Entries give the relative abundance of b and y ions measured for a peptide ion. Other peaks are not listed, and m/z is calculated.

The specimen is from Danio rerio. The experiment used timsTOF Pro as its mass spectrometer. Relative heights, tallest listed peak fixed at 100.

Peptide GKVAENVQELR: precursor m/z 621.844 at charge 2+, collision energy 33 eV
186.124,11 = b2;285.192,46 = b3;288.203,33 = y2;356.229,38 = b4;417.246,56 = y3;
485.272,25 = b5;545.304,44 = y4;599.315,8 = b6;644.373,14 = y5;698.383,24 = b7;
758.416,54 = y6;826.442,16 = b8;887.458,29 = y7;955.484,20 = b9;958.495,100 = y8;
1057.564,32 = y9;1068.568,9 = b10

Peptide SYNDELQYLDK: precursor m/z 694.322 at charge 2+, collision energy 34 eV
251.103,98 = b2;262.140,62 = y2;365.146,31 = b3;375.224,41 = y3;480.173,74 = b4;
538.287,51 = y4;609.215,80 = b5;666.346,100 = y5;779.430,49 = y6;850.358,38 = b7;
1023.499,80 = y8;1137.542,20 = y9

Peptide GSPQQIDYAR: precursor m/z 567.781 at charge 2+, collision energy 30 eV
246.156,42 = y2;370.172,9 = b4;409.219,64 = y3;498.231,29 = b5;524.246,100 = y4;
611.315,16 = b6;637.330,65 = y5;765.389,76 = y6;889.405,30 = b8;893.448,26 = y7;
960.442,17 = b9;990.500,7 = y8

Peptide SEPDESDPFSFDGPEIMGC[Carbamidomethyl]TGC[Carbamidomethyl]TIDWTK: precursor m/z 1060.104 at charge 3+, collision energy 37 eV
248.160,52 = y2;429.162,35 = b4;434.240,55 = y3;541.253,100 = y9++;549.267,100 = y4;
558.204,43 = b5;621.268,21 = y10++;645.236,34 = b6;649.779,44 = y11++;662.351,21 = y5;
715.299,41 = y12++;760.263,75 = b7;763.398,70 = y6;771.841,72 = y13++;857.316,10 = b8;
884.889,38 = y15++;913.400,69 = y16++;923.429,26 = y7;970.913,64 = y17++;980.451,63 = y8;
1004.384,17 = b9;1044.447,27 = y18++;1081.498,35 = y9;1087.963,21 = y19++;1091.416,21 = b10;
1161.497,37 = y20++;1210.024,71 = y21++;1238.485,47 = b11;1241.529,19 = y10;1267.537,21 = y22++;
1298.550,10 = y11;1311.053,19 = y23++;1353.512,39 = b12;1375.575,42 = y24++;1429.591,9 = y12;
1507.586,9 = b14;1542.675,29 = y13

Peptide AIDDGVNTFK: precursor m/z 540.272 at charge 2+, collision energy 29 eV
294.181,12 = y2;395.229,7 = y3;415.182,7 = b4;472.204,22 = b5;509.272,42 = y4;
571.272,30 = b6;608.340,15 = y5;665.362,60 = y6;780.389,34 = y7;895.416,100 = y8;
1008.500,7 = y9

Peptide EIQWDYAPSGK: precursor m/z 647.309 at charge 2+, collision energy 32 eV
204.134,8 = y2;243.134,8 = b2;291.166,42 = y3;371.193,26 = b3;388.219,100 = y4;
459.256,39 = y5;557.272,23 = b4;622.320,21 = y6;672.299,62 = b5;737.346,33 = y7;
835.362,20 = b6;906.399,31 = b7;923.426,43 = y8;1051.484,66 = y9

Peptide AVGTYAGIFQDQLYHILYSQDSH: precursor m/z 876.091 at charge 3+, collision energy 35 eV
228.134,41 = b3;329.182,100 = b4;358.136,9 = y3;492.245,37 = b5;550.262,86 = y9++;
563.282,25 = b6;573.226,92 = y5;620.304,16 = b7;688.336,40 = y11++;733.388,37 = b8;
736.290,38 = y6;809.878,12 = y13++;849.374,10 = y7;873.908,33 = y14++;947.442,56 = y15++;
962.458,21 = y8;1003.984,43 = y16++;1032.495,55 = y17++;1068.013,24 = y18++;1099.517,21 = y9;
1149.545,23 = y19++;1200.069,41 = y20++;1228.579,24 = y21++